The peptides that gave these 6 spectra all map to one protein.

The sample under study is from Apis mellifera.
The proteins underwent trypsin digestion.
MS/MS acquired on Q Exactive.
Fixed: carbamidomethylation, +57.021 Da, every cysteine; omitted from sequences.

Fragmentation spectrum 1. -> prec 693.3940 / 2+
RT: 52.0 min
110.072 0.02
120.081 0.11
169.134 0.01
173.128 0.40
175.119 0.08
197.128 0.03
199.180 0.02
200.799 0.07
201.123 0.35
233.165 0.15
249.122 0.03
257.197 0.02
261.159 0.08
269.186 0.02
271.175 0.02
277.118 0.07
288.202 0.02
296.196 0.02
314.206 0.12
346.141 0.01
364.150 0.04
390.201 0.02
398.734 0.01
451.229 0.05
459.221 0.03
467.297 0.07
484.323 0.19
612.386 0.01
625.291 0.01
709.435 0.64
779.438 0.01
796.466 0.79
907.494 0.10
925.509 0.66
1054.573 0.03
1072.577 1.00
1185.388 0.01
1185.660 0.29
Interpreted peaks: 175.119 (y1); 288.202 (y2); 484.323 (y4); 612.386 (y5); 709.435 (y6); 796.466 (y7); 398.734 (y7++); 925.509 (y8); 1072.577 (y9); 1185.660 (y10); 201.123 (b2); 314.206 (b3); 271.175 (y2-NH3); 467.297 (y4-NH3); 779.438 (y7-NH3); 907.494 (y8-H2O); 1054.573 (y9-H2O); 296.196 (b3-H2O); 173.128 (a2); 169.134 (internal PV-CO); 197.128 (internal PV); 233.165 (internal IF-CO); 249.122 (internal FE-CO); 261.159 (internal IF); 277.118 (internal FE); 346.141 (internal FES-H2O); 364.150 (internal FES); 390.201 (internal IFE); 120.081 (imm(F))
Best hit: SIIFESPQPVLR, very strong

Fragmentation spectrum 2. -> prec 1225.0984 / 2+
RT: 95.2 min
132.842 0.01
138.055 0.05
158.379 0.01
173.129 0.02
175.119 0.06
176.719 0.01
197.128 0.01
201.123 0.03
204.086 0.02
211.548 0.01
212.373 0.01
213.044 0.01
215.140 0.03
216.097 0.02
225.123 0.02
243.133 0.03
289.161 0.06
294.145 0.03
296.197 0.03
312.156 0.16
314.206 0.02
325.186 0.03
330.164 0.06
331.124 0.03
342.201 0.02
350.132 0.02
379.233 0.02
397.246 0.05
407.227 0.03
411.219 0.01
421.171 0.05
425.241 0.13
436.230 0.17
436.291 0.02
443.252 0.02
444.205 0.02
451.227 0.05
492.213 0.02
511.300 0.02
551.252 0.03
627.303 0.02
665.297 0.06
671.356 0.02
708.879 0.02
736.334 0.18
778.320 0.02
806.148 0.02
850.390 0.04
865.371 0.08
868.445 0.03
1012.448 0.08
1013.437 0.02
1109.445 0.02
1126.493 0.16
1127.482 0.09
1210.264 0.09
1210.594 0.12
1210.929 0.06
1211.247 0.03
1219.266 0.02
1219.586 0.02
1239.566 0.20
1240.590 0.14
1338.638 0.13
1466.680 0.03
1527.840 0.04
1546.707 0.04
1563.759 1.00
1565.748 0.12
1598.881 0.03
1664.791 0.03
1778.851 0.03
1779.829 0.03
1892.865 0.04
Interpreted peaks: 175.119 (y1); 289.161 (y2); 436.230 (y3); 551.252 (y4); 665.297 (y5); 736.334 (y6); 865.371 (y7); 1012.448 (y8); 1126.493 (y9); 1239.566 (y10); 1338.638 (y11); 1466.680 (y12); 1563.759 (y13); 1664.791 (y14); 1778.851 (y15); 243.133 (b2); 330.164 (b3); 443.252 (b4); 671.356 (b6); 1109.445 (y9-NH3); 1546.707 (y13-NH3); 225.123 (b2-H2O); 312.156 (b3-H2O); 425.241 (b4-H2O); 868.445 (b8-H2O); 215.140 (a2); 173.129 (internal LS-CO); 201.123 (internal LS); 216.097 (internal NT); 296.197 (internal LSL-H2O); 314.206 (internal LSL); 325.186 (internal PQV); 331.124 (internal DNT); 342.201 (internal LLD); 444.205 (internal LDNT)
Best hit: ELSLLDNTPQVLNFEANDFNR, very strong

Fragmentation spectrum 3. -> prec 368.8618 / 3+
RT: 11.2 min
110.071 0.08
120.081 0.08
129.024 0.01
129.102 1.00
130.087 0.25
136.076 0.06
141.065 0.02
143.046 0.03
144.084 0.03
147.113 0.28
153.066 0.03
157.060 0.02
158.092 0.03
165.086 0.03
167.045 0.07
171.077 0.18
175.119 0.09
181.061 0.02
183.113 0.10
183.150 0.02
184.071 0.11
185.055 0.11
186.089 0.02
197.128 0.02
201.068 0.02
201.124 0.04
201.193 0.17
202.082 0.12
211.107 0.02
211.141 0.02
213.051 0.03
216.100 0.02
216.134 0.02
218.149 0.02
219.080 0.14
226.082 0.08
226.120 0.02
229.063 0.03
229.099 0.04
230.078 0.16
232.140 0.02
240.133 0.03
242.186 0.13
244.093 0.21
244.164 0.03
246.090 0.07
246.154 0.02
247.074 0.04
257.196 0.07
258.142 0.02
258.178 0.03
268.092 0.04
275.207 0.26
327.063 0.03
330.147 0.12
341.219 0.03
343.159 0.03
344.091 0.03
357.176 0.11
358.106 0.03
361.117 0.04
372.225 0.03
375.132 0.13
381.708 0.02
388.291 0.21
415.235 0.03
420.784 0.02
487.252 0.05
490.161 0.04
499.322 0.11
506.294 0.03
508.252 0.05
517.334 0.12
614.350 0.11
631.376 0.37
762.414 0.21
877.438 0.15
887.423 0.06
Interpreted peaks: 147.113 (y1); 275.207 (y2); 388.291 (y3); 517.334 (y4); 631.376 (y5); 762.414 (y6); 381.708 (y6++); 877.438 (y7); 343.159 (b3); 129.102 (y1-H2O); 130.087 (y1-NH3); 257.196 (y2-H2O); 258.178 (y2-NH3); 499.322 (y4-H2O); 614.350 (y5-NH3); 211.107 (b2-NH3); 357.176 (internal NEL); 361.117 (internal NDM); 375.132 (internal MNE); 490.161 (internal DMNE)
Best hit: INDMNELKK, very strong

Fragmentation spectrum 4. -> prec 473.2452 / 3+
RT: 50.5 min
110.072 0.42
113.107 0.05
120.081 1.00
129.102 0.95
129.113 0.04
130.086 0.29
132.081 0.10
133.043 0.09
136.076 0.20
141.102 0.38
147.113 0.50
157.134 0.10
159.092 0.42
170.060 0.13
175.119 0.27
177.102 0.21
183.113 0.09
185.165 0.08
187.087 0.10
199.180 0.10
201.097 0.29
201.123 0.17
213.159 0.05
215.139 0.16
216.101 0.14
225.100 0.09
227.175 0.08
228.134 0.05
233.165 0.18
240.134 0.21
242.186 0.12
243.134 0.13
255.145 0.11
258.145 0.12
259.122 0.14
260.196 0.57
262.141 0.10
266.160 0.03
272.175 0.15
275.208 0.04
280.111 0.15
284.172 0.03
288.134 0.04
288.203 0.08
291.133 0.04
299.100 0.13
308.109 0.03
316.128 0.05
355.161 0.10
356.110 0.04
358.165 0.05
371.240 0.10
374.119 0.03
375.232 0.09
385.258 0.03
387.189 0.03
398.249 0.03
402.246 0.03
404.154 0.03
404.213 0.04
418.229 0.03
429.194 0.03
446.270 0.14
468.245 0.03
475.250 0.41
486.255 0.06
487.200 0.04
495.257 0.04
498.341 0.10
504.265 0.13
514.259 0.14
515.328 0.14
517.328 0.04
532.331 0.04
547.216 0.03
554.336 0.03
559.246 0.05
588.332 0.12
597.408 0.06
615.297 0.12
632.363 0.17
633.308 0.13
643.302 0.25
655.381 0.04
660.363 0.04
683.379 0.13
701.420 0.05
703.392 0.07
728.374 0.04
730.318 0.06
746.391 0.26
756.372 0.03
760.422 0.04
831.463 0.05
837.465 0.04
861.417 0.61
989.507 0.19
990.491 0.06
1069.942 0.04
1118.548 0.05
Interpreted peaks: 147.113 (y1); 260.196 (y2); 504.265 (y4); 633.308 (y5); 746.391 (y6); 861.417 (y7); 989.507 (y8); 495.257 (y8++); 1118.548 (y9); 129.102 (y1-H2O); 130.086 (y1-NH3); 242.186 (y2-H2O); 486.255 (y4-H2O); 615.297 (y5-H2O); 728.374 (y6-H2O); 272.175 (a2); 356.110 (internal EED-H2O); 374.119 (internal EED); 487.200 (internal DLEE); 559.246 (internal WEKD); 159.092 (imm(W))
Best hit: IWEKDLEEDLK, very strong

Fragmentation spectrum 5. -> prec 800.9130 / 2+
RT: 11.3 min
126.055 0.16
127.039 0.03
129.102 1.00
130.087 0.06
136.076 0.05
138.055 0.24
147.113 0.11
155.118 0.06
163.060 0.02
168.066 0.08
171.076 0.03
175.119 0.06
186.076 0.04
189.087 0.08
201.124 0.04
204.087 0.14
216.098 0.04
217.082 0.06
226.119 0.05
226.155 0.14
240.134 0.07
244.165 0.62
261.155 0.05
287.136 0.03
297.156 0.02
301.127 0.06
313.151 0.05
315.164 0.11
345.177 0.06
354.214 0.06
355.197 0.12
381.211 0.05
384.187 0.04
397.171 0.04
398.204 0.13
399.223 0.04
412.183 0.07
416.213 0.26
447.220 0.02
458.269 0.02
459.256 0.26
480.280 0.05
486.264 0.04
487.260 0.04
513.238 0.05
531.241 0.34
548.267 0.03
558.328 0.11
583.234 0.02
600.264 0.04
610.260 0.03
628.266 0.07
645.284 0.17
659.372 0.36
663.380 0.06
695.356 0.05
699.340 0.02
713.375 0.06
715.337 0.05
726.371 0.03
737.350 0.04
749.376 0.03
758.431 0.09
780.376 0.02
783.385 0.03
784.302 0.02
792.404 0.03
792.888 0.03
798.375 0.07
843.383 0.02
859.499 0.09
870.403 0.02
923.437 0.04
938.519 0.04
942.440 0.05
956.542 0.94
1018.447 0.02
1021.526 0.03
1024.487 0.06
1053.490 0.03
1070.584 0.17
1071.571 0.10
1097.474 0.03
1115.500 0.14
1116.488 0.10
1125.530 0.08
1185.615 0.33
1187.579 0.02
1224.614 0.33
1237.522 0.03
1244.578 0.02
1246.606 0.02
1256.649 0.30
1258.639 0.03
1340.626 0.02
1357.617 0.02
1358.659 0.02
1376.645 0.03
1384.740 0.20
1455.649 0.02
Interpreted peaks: 147.113 (y1); 244.165 (y2); 459.256 (y4); 558.328 (y5); 659.372 (y6); 956.542 (y9); 1070.584 (y10); 1185.615 (y11); 1256.649 (y12); 1384.740 (y13); 217.082 (b2); 345.177 (b3); 416.213 (b4); 531.241 (b5); 645.284 (b6); 843.383 (b8); 129.102 (y1-H2O); 130.087 (y1-NH3); 226.155 (y2-H2O); 354.214 (y3-H2O); 355.197 (y3-NH3); 398.204 (b4-H2O); 1340.626 (b13-NH3); 189.087 (a2); 792.404 (parent-NH3++); 201.124 (internal TV); 216.098 (internal SQ); 226.119 (internal QP); 313.151 (internal NPT); 315.164 (internal KAD); 399.223 (internal PTVT)
Best hit: SEKADNPTVTVSQPK, very strong
Likely co-fragmented peptide: KTGQAPGYSYTDANK (2+), giving 261.155 (y2); 447.220 (y4); 486.264 (b5); 548.267 (y5); 1018.447 (y9); 1115.500 (y10)

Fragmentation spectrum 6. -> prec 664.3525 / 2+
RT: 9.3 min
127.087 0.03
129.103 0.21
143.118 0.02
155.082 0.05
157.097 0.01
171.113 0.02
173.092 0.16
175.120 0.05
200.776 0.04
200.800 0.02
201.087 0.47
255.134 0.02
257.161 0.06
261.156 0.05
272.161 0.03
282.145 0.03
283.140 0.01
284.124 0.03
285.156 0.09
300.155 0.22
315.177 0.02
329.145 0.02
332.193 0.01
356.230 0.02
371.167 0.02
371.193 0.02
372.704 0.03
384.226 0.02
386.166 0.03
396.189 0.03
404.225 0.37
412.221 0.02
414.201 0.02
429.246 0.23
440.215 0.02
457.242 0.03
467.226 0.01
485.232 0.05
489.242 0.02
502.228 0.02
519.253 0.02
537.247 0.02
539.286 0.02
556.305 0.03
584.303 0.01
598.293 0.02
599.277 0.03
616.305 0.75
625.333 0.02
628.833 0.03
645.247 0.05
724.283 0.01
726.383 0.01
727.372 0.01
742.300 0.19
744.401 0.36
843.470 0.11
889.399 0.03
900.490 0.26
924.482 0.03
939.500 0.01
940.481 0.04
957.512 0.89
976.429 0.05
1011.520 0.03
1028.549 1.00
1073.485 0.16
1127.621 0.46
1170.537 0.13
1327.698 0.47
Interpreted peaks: 175.120 (y1); 404.225 (y4); 519.253 (y5); 616.305 (y6); 744.401 (y7); 372.704 (y7++); 843.470 (y8); 900.490 (y9); 957.512 (y10); 1028.549 (y11); 1127.621 (y12); 628.833 (y13++); 201.087 (b2); 300.155 (b3); 371.193 (b4); 485.232 (b6); 584.303 (b7); 924.482 (b10); 315.177 (y3-H2O); 502.228 (y5-NH3); 598.293 (y6-H2O); 599.277 (y6-NH3); 726.383 (y7-H2O); 727.372 (y7-NH3); 939.500 (y10-H2O); 940.481 (y10-NH3); 1011.520 (y11-NH3); 282.145 (b3-H2O); 467.226 (b6-H2O); 173.092 (a2); 272.161 (a3); 457.242 (a6); 1327.698 (parent); 143.118 (internal VA-CO); 171.113 (internal VA); 284.124 (internal PDA); 285.156 (internal VAGG); 412.221 (internal KPDA)
Best hit: AEVAGGVKPDAASR, very strong
Likely co-fragmented peptide: VGPPSSGNSDPANK (2+), giving 157.097 (b2); 261.156 (y2); 332.193 (y3); 429.246 (y4); 889.399 (y9); 976.429 (y10); 1073.485 (y11); 1170.537 (y12)

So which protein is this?
Apolipophorins (LOC408961, A0A7M7SQ18).